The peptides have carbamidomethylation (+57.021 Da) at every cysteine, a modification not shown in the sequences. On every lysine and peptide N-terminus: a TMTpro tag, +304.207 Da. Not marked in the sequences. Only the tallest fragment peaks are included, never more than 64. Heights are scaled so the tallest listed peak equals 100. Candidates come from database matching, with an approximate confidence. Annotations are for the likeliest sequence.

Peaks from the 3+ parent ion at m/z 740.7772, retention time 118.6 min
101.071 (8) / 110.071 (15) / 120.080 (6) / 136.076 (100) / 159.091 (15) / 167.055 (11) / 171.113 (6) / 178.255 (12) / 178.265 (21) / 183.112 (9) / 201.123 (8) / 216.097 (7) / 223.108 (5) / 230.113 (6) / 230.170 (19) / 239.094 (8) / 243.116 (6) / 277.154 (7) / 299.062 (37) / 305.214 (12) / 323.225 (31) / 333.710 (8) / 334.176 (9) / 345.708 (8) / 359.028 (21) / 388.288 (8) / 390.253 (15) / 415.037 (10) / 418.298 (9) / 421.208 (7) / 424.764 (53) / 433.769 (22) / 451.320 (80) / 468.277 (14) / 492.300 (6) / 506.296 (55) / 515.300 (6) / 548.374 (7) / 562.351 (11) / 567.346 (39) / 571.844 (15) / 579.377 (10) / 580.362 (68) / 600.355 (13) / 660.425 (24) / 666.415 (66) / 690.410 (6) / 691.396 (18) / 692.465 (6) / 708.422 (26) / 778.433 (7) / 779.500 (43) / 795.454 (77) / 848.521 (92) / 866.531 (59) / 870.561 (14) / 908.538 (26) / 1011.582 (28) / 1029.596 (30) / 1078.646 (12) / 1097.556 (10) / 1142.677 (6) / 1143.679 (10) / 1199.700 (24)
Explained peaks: y1 +K (451.320), y2 +E (580.362), y3 +Q (708.422), y4 +S (795.454), y5 +L (908.538), y7 +GL (1078.646), b1 +Y (468.277), b2 +V (567.346), b3 +V (666.415), b4 +L (779.500), b5 +S (866.531), b6 +Y (1029.596), b7 +L (1142.677), b8 +G (1199.700), y2-H2O (562.351), y3-H2O (690.410), y3-NH3 (691.396), y3-H2O++ (345.708), y4-NH3 (778.433), b5-H2O (848.521), b6-H2O (1011.582), internal LG (171.113), internal LS-H2O (183.112), internal LS (201.123), internal SQ (216.097), internal YL (277.154), internal YLG (334.176), internal SYLG (421.208), Q immonium (101.071), Y immonium (136.076), whole tag (305.214)
Assignment: YVVLSYLGLLSQEK 0.99
Modifications: only the fixed ones
Calculated monoisotopic mass: 2219.3063 Da
Error: +1.6 ppm
Matched intensity: 64%
Protein: Bcl-2-like protein 13 (Bcl2l13, P59017)
Protein positions: 17-30
Organism: Mus musculus
Precursor neutral mass: 2219.310 Da
Order not fixed by the main ion series: none

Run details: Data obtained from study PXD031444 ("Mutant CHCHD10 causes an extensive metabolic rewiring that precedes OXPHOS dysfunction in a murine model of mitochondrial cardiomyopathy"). Organism(s): Mus musculus. Sample details: material: heart. Proteolytic enzyme: trypsin. Acquisition details: instrument Orbitrap Fusion Lumos, fragmentation HCD.